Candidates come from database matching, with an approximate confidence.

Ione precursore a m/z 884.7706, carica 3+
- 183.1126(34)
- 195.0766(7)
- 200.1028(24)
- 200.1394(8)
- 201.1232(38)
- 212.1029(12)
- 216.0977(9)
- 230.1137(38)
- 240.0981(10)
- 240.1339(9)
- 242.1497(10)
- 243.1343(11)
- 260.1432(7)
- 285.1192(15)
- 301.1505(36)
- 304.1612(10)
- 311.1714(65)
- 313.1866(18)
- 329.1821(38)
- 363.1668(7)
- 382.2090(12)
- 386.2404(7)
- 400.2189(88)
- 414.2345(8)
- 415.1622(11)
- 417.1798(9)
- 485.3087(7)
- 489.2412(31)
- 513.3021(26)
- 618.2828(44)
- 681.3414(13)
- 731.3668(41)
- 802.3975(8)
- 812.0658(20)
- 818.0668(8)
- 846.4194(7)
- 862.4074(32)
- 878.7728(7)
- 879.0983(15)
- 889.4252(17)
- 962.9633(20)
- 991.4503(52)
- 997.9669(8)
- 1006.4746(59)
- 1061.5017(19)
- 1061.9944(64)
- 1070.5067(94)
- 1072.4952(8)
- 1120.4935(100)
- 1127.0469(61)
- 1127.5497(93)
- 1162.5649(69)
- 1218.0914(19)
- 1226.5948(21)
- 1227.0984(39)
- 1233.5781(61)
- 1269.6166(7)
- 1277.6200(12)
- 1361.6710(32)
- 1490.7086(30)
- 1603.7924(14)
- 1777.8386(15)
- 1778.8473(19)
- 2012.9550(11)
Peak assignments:
304.1612 → y2
489.2412 → y4
618.2828 → y5
731.3668 → y6
862.4074 → y7
991.4503 → y8
1120.4935 → y9
1233.5781 → y10
1361.6710 → y11
681.3414 → y11 2+
1490.7086 → y12
1603.7924 → y13
802.3975 → y13 2+
1777.8386 → y14
889.4252 → y14 2+
962.9633 → y15 2+
1006.4746 → y16 2+
1070.5067 → y17 2+
1127.0469 → y18 2+
1162.5649 → y19 2+
1226.5948 → y20 2+
818.0668 → y20 3+
201.1232 → b2
329.1821 → b3
400.2189 → b4
513.3021 → b5
997.9669 → y16-NH3 2+
1061.5017 → y17-H2O 2+
1061.9944 → y17-NH3 2+
1218.0914 → y20-NH3 2+
183.1126 → b2-H2O
311.1714 → b3-H2O
382.2090 → b4-H2O
485.3087 → a5
878.7728 → precursor-H2O 3+
879.0983 → precursor-NH3 3+
200.1028 → int. QA
212.1029 → int. TQ-H2O
216.0977 → int. QS
230.1137 → int. TQ
242.1497 → int. IQ
243.1343 → int. LE
301.1505 → int. TQA
313.1866 → int. QAI
363.1668 → int. QSF
414.2345 → int. TQAI
417.1798 → int. C[Propionamide]LE
1127.5497 → y18 2+ isotope
1227.0984 → y20 2+ isotope
1778.8473 → y14 isotope
Assignment: VTQAIQSFC[Propionamide]LEKIEEMLENAER
Assignment confidence: probable
PTMs: propionamide on C9
Calculated mass: 2651.2935 Da
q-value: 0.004
Protein match: Double-strand break repair protein MRE11 (MRE11, P49959)
Residues whose order the peaks leave open: V1-T2, N19-A20, E21-R22

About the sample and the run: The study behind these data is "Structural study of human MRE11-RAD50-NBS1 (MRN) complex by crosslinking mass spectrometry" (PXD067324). The sample was taken from Homo sapiens. Recorded for this sample: material: purified recombinant MRN complex with ATM and DNA; strain: Expi293F (expression host); treatment: BS3 crosslinking with 80 bp dsDNA, ATP and ATM; extract: in-gel trypsin digest. Proteins were digested with trypsin. Measurements were performed with Orbitrap Exploris 480 as the instrument. Processing: isotope clusters collapsed and converted to charge 1; other peaks left as measured.